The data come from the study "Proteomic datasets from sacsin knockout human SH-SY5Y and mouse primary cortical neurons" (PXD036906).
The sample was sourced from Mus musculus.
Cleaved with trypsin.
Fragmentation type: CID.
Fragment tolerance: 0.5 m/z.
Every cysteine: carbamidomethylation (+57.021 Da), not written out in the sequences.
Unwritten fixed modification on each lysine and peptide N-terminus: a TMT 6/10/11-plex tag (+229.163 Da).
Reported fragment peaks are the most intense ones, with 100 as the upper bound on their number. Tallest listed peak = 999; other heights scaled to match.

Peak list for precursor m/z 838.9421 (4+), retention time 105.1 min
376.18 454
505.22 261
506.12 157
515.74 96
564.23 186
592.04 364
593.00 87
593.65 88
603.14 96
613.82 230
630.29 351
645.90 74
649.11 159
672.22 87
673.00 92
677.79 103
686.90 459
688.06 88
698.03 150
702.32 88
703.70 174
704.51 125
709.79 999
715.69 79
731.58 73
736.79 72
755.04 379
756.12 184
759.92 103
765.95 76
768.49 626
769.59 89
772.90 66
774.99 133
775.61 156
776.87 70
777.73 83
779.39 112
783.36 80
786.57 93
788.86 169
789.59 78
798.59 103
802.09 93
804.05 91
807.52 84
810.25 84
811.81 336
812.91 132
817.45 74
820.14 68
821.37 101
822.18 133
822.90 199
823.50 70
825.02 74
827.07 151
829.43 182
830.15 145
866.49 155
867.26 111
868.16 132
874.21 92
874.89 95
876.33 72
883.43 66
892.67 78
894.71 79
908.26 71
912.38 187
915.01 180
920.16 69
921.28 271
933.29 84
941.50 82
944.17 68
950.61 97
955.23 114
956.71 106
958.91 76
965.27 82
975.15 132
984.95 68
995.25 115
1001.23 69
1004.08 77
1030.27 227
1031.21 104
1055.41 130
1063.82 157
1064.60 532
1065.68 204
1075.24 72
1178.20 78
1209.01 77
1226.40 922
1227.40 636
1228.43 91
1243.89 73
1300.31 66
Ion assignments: [(376.18, "y1"), (505.22, "y2"), (592.04, "y3"), (755.04, "y4"), (868.16, "y5"), (759.92, "y11^2+"), (686.90, "b4"), (802.09, "b5"), (1030.27, "b7"), (1226.40, "b9"), (1063.82, "y17^2+ or b18-H2O^2+"), (593.00, "y3 13C"), (688.06, "b4 13C"), (756.12, "y4 13C"), (1031.21, "b7 13C"), (1227.40, "b9 13C")]
Best match: AEWADIDPVPQNDGPNPVVQIIYSEK (99%)
Modifications: only the fixed ones
Elemental formula: C146[13C]8H236N34[15N]2O47
Precursor error: +0.0 ppm
Cleavages seen: 10 of 25
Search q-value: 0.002
Species: Mus musculus
Stretches of unproven order: A1-A4, I6-D7, P8-V9, P10-P15, N16-I21